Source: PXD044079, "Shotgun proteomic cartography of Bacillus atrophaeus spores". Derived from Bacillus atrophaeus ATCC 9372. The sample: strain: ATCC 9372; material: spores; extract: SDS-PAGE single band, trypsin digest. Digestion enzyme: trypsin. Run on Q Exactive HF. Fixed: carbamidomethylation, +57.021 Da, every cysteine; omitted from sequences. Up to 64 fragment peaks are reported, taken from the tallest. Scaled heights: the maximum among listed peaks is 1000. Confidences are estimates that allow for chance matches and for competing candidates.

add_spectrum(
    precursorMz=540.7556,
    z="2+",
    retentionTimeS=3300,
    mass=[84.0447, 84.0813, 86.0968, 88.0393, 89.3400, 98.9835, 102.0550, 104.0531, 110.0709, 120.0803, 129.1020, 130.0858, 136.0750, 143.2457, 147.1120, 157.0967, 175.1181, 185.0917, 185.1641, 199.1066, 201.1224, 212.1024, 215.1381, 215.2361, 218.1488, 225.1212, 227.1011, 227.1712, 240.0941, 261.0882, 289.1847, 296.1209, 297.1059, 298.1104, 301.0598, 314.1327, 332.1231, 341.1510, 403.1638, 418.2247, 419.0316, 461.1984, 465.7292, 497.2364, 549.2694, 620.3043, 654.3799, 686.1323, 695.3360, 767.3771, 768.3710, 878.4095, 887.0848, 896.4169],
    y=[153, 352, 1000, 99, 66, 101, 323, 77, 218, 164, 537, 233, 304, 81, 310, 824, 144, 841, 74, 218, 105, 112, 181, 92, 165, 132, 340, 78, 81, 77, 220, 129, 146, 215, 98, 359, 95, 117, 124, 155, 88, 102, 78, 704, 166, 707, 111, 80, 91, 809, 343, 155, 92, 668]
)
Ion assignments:
* 84.0447 = E-H2O immonium
* 84.0813 = K-NH3 immonium
* 102.0550 = E immonium
* 104.0531 = M immonium
* 120.0803 = F immonium
* 129.1020 = y1-H2O
* 130.0858 = y1-NH3
* 147.1120 = y1
* 157.0967 = a2
* 185.0917 = b2
* 199.1066 = internal-PE-CO
* 201.1224 = y2-NH3
* 218.1488 = y2
* 227.1011 = internal-PE
* 261.0882 = internal-ME
* 289.1847 = y3
* 296.1209 = b3-H2O
* 314.1327 = b3
* 332.1231 = internal-AME
* 403.1638 = internal-AMEA
* 418.2247 = y4
* 461.1984 = b4
* 497.2364 = y9(2+)
* 549.2694 = y5
* 620.3043 = y6
* 767.3771 = y7
* 878.4095 = y8-H2O
* 896.4169 = y8
Proposed peptide: SPEFAMEAAK
Probability correct: 0.99
Mods: none
Chemical formula: C47H73N11O16S
Theoretical neutral mass: 1079.4957 Da
Intensity explained: 68%
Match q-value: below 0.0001
Observed mass: 1079.497 Da
Stretches of unproven order: none